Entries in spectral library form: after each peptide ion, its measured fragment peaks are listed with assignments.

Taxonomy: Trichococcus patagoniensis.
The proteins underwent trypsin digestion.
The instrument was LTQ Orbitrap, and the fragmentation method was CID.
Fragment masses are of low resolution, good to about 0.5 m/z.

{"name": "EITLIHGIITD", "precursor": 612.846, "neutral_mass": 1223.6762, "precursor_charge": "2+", "peak_mz": [214.91, 235.10, 348.08, 354.96, 356.33, 412.10, 486.43, 495.46, 506.35, 528.19, 529.37, 531.92, 537.27, 546.21, 552.28, 562.16, 570.25, 577.41, 594.18, 594.89, 595.85, 603.73, 631.84, 653.08, 654.99, 674.99, 728.05, 739.83, 752.66, 788.54, 859.22, 876.78, 877.48, 881.05, 971.87, 972.52, 982.45, 990.33, 1072.87, 1090.58], "y": [10, 17, 27, 10, 10, 17, 6, 7, 7, 7, 7, 7, 50, 24, 9, 6, 17, 7, 41, 25, 13, 26, 9, 11, 8, 7, 8, 6, 10, 6, 30, 20, 94, 7, 30, 50, 19, 100, 7, 6], "assignment": ["a2", "y2", "y3", "", "", "", "", "", "", "", "", "", "", "b10^2", "b5-H2O", "", "b5", "", "", "", "", "prec-H2O^2", "", "", "", "", "", "", "", "", "", "", "b8", "", "", "b9-H2O", "y9", "b9", "", ""]}
Posterior probability: 99%

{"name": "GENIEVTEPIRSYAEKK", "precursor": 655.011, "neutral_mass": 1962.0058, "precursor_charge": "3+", "peak_mz": [300.99, 385.56, 386.27, 414.00, 508.13, 525.13, 526.04, 543.03, 546.39, 547.14, 587.38, 593.13, 610.98, 623.84, 625.14, 636.28, 637.41, 642.05, 643.30, 645.19, 661.35, 662.09, 702.22, 710.92, 711.56, 743.17, 766.58, 775.39, 776.06, 777.52, 832.10, 836.10, 836.88, 843.49, 844.64, 845.42, 872.07, 880.31, 889.12, 1047.41], "y": [6, 5, 6, 9, 3, 4, 3, 6, 10, 3, 3, 16, 16, 2, 6, 5, 2, 8, 21, 2, 9, 3, 2, 39, 18, 5, 12, 100, 44, 3, 34, 3, 3, 2, 4, 2, 2, 4, 49, 4], "assignment": ["b3", "", "", "b4", "", "b5-H2O", "", "b5", "y9^2", "", "", "y15^3", "y10^2 or b11-H2O^2", "", "b6-NH3", "", "", "b6", "", "", "y11^2", "", "", "y12^2", "", "b7", "y13-H2O^2 or y13-NH3^2", "y13^2", "", "", "y14^2", "", "", "", "", "", "", "", "y15^2", ""]}
Posterior probability: 99%